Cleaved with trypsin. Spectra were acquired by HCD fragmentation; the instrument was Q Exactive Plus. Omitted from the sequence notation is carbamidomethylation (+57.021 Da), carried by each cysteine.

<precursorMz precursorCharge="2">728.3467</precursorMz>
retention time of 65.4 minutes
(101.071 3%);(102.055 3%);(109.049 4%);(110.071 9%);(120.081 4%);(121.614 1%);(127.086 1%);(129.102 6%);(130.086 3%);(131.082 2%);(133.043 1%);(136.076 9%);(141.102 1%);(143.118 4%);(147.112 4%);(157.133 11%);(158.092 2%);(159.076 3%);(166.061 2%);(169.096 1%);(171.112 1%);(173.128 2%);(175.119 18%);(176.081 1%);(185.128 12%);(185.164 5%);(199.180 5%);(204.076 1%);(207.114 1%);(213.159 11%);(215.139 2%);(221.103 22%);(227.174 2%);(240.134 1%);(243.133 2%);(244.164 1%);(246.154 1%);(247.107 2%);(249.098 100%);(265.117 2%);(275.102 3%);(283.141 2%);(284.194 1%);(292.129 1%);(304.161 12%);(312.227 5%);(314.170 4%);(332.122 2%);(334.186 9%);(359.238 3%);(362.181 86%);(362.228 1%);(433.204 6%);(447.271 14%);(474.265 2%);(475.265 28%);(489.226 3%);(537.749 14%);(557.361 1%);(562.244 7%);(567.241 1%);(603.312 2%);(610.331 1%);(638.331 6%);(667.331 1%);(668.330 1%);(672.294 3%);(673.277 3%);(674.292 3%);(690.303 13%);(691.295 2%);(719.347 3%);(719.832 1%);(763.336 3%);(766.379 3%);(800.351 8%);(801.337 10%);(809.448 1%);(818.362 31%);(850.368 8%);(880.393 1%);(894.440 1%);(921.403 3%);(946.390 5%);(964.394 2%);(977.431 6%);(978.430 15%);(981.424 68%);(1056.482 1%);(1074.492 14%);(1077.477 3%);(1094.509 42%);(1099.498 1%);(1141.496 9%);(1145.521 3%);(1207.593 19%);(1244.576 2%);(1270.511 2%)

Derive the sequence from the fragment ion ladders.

The precursor sits at m/z 728.3467 with charge 2+, so the neutral mass is 1454.679 Da.

Reading from the C-terminal end, the y series starts at water plus a proton (19.018):
y1 175.119: +156.101 = R
y2 304.161: +129.042 = E
y3 433.204: +129.043 = E
y4 562.244: +129.040 = E
y5 690.303: +128.059 = Q
y6 818.362: +128.059 = Q
y7 981.424: +163.062 = Y
y8 1094.509: +113.085 = L/I
y9 1207.593: +113.084 = L/I
Remaining mass between the last y ion and MH+: 248.09 = a gap that fits M(+15.99) + T (order open)

With a proton (1.007) as the starting point, the b ladder from the N-terminus reads:
b2 249.098: +248.091 = a gap that fits M(+15.99) + T (order open)
b3 362.181: +113.083 = L/I
b4 475.265: +113.084 = L/I
b5 638.331: +163.066 = Y
b6 766.379: +128.048 = Q
b7 894.440: +128.061 = Q

What the steps support is [gap 248.091]LLYQQEEER; they leave the rest open. I and L are not distinguished.

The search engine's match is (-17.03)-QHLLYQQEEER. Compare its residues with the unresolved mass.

248.091: (-17.03)-QH, 248.091 by calculation
Peptide mass: 1454.679 Da (calculated).

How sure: 0.99
Marked peaks: 175.119 (y1+), 304.161 (y2+), 433.204 (y3+), 562.244 (y4+), 690.303 (y5+), 818.362 (y6+), 981.424 (y7+), 1094.509 (y8+), 1207.593 (y9+), 249.098 (b2+), 362.181 (b3+), 475.265 (b4+), 638.331 (b5+), 766.379 (b6+), 894.440 (b7+), 158.092 (y1-NH3+), 672.294 (y5-H2O+), 673.277 (y5-NH3+), 800.351 (y6-H2O+), 801.337 (y6-NH3+), 964.394 (y7-NH3+), 1077.477 (y8-NH3+), 221.103 (a2+), 334.186 (a3+), 447.271 (a4+), 610.331 (a5+), 719.832 (precursor-NH3++), 199.180 (int(LL-CO)), 227.174 (int(LL)), 292.129 (int(YQ)), 101.071 (immonium Q), 102.055 (immonium E), 110.071 (immonium H), 136.076 (immonium Y)